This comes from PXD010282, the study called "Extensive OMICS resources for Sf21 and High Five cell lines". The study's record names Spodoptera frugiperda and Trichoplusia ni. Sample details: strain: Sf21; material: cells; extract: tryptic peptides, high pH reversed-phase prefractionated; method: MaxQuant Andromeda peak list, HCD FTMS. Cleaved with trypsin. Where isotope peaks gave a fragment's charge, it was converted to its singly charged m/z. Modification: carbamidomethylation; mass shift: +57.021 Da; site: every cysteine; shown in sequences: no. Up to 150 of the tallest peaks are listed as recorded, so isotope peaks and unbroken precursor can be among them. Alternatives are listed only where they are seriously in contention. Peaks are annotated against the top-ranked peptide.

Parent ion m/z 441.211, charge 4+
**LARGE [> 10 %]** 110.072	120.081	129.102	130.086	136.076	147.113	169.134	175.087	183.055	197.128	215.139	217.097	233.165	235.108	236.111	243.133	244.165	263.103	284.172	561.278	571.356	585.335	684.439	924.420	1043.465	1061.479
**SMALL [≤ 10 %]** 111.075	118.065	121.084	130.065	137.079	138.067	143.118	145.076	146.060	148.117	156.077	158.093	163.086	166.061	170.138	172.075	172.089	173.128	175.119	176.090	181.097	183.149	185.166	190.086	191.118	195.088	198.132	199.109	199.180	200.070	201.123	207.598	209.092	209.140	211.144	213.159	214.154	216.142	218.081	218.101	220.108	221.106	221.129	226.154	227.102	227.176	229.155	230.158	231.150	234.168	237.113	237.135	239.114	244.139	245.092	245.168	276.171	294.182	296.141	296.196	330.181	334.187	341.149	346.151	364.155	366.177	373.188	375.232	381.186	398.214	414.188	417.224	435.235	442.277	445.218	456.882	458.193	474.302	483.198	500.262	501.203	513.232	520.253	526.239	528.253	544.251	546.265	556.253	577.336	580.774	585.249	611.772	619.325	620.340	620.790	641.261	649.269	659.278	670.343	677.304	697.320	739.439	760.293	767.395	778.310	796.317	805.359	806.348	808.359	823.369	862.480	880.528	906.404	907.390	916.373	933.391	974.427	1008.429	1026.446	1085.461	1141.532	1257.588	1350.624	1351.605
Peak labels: [(147.113, "y1+"), (284.172, "y2+"), (398.214, "y3+"), (561.278, "y4+"), (823.369, "y6+"), (924.420, "y7+"), (1061.479, "y8+"), (580.774, "y9++"), (1257.588, "y10+"), (263.103, "b2+"), (808.359, "b13++"), (129.102, "y1-H2O+"), (130.086, "y1-NH3+"), (381.186, "y3-NH3+"), (544.251, "y4-NH3+"), (659.278, "y5-NH3+"), (805.359, "y6-H2O+"), (806.348, "y6-NH3+"), (906.404, "y7-H2O+"), (907.390, "y7-NH3+"), (1043.465, "y8-H2O+"), (620.790, "y10-NH3++"), (245.092, "b2-H2O+"), (235.108, "a2+"), (169.134, "int(PV-CO)"), (197.128, "int(PV)"), (199.109, "int(EP-CO)"), (209.092, "int(EP-H2O)"), (209.140, "int(VH-CO)"), (215.139, "int(IE-CO)"), (227.102, "int(EP)"), (237.135, "int(VH)"), (239.114, "int(HT)"), (243.133, "int(IE)"), (334.187, "int(PVH)"), (435.235, "int(PVHT)"), (110.072, "immonium H"), (120.081, "immonium F"), (136.076, "immonium Y"), (111.075, "immonium H 13C"), (121.084, "immonium F 13C"), (137.079, "immonium Y 13C"), (148.117, "y1+ 13C"), (170.138, "int(PV-CO) 13C"), (198.132, "int(PV) 13C"), (216.142, "int(IE-CO) 13C"), (236.111, "a2+ 13C"), (237.113, "a2+ 13C2"), (244.139, "int(IE) 13C")]
Peptide candidates: {"DFIEPVHTFDYNHK": "high, 99%"}
Backbone bonds with an ion: 10 of 13; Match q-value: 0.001; Neutral mass: 1760.815 Da; Order not fixed by the main ion series: D1-F2, I3-E4, F9-D10